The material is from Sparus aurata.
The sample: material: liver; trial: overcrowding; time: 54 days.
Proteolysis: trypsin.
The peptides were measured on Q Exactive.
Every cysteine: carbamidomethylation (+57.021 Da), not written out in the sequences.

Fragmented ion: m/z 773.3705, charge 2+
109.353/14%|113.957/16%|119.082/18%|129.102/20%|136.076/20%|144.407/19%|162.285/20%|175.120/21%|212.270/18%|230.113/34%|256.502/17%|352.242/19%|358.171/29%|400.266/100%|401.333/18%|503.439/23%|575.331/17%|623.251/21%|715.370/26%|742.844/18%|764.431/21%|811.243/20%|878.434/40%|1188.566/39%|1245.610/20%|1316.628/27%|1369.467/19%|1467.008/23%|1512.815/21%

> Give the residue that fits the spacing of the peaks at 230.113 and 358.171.
The interval measures 128.058 and matches glutamine (Q), residue mass 128.059.

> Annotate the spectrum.
mz,ion
175.120,y1
400.266,y3
715.370,y6
878.434,y7
1188.566,y9
1316.628,y10
230.113,b2
358.171,b3
136.076,imm. Y

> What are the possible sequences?
TQQFYYEADPKR - 0.99